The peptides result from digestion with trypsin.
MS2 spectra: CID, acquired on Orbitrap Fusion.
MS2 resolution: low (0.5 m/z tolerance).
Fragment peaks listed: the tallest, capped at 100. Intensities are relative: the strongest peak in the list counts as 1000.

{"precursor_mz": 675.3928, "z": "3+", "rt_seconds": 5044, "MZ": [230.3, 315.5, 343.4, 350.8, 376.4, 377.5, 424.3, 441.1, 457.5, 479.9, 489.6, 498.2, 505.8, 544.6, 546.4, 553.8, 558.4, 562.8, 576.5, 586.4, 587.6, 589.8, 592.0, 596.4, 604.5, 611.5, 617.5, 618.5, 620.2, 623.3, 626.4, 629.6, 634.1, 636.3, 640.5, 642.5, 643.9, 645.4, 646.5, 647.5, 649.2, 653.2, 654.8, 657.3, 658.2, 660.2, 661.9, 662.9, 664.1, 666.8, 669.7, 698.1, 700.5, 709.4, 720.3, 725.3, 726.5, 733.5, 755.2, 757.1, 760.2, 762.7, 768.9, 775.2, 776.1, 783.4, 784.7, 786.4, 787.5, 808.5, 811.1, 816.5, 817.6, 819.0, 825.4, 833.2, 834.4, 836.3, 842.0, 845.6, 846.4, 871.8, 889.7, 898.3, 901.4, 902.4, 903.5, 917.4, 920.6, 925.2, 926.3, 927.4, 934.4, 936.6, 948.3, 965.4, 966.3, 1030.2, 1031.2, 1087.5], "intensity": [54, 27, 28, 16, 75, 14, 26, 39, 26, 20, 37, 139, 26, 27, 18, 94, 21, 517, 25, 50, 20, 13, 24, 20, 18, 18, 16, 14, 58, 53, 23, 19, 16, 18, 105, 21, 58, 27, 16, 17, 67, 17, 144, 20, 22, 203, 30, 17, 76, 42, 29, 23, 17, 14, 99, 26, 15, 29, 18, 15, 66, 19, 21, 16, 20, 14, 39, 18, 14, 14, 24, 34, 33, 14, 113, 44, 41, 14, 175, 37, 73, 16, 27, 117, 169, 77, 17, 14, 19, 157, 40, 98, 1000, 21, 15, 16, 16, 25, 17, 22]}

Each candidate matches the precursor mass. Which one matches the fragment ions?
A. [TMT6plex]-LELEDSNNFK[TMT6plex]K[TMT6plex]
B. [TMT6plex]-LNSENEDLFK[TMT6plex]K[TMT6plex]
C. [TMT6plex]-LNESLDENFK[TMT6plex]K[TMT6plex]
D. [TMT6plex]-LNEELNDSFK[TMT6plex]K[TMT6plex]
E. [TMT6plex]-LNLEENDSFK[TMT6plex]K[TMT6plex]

C, i.e. [TMT6plex]-LNESLDENFK[TMT6plex]K[TMT6plex].

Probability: 99%
Fragment ions:
343.4  b1
376.4  y1
377.5  y1+i
457.5  b2
498.2  y4²⁺
553.8  y5-H2O²⁺ or y5-NH3²⁺
558.4  a3
562.8  y5²⁺
586.4  b3
587.6  b3+i
620.2  y6²⁺
720.3  y8²⁺
733.5  y2
784.7  y9²⁺
825.4  b10²⁺
842.0  y10²⁺
901.4  b6
902.4  b6+i